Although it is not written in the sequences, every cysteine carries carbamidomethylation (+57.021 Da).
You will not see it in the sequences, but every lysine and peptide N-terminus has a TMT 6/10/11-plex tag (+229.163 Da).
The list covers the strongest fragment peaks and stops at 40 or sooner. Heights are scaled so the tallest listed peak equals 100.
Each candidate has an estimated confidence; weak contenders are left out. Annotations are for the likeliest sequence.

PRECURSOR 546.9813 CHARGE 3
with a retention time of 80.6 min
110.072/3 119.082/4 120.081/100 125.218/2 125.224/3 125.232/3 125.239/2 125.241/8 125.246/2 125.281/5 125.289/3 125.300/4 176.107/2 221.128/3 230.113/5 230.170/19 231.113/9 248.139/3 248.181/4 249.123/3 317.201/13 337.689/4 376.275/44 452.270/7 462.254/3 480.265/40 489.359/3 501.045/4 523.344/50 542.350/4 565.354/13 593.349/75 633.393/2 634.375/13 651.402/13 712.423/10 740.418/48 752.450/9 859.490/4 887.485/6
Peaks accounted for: 376.275: y1 +K, 523.344: y2 +F, 651.402: y3 +Q, 752.450: y4 +T, 317.201: b1 +S, 480.265: b2 +Y, 593.349: b3 +L, 740.418: b4 +F, 887.485: b5 +F, 633.393: y3-H2O, 634.375: y3-NH3, 462.254: b2-H2O, 452.270: a2, 565.354: a3, 712.423: a4, 859.490: a5, 221.128: internal FT-CO, 230.113: internal TQ, 231.113: internal FT-H2O, 249.123: internal FT, 120.081: Imm-F, 230.170: intact tag
Candidate: SYLFFTQFK
Confidence: high
Runners-up: -
Modified residues: only the fixed ones
Chemical formula: C76[13C]8H121N13[15N]2O18
Precursor mass error: -0.1 ppm
Intensity explained: 89%
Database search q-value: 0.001
Precursor neutral mass: 1637.922 Da

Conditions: The sample is from Gadus morhua. Recorded for this sample: material: liver. Proteins were cut into peptides with trypsin. Spectra were recorded on Q Exactive using HCD fragmentation.